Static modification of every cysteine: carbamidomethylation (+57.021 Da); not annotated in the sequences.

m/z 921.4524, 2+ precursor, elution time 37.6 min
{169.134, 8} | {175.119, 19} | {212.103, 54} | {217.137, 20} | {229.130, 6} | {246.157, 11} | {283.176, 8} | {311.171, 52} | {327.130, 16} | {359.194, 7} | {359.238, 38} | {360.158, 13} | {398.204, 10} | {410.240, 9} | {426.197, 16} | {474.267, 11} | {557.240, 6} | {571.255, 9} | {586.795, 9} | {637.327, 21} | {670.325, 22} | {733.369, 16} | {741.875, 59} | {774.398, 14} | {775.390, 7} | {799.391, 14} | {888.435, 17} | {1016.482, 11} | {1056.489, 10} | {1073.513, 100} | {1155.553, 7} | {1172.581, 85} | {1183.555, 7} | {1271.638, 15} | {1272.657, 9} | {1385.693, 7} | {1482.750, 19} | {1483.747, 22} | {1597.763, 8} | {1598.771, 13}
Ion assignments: 175.119 [y1+]; 212.103 [int(PN)]; 217.137 [a2+]; 229.130 [y2-NH3+]; 246.157 [y2+]; 311.171 [int(PNV)]; 327.130 [int(DPN)]; 359.238 [y3+]; 360.158 [b3+]; 410.240 [int(PNVV)]; 426.197 [int(DPNV)]; 474.267 [y4+]; 571.255 [b5+]; 586.795 [y10++]; 637.327 [y5+]; 670.325 [b6+]; 733.369 [y13-NH3++]; 741.875 [y13++]; 774.398 [y6+]; 799.391 [y14++]; 888.435 [y7+]; 1016.482 [y8+]; 1056.489 [y9-NH3+]; 1073.513 [y9+]; 1155.553 [y10-NH3+]; 1172.581 [y10+]; 1271.638 [y11+]; 1385.693 [y12+]; 1482.750 [y13+]; 1483.747 [y13+ M+1]; 1597.763 [y14+]; 1598.771 [y14+ M+1]
Likeliest peptide: IMDPNVVGQNHYDIAR
Assignment confidence: firm, 99%
Modified residues: none
Formula: C79H124N24O25S
Theoretical neutral mass: 1840.8890 Da
Precursor mass error: +0.7 ppm
Cleavages seen: 14 of 15
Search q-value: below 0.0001
Measured neutral mass: 1840.890 Da
Residues the ladder does not order: I1-M2

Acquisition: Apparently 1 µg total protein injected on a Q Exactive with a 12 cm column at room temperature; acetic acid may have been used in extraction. The sample was digested using trypsin. Fragmentation was done with HCD.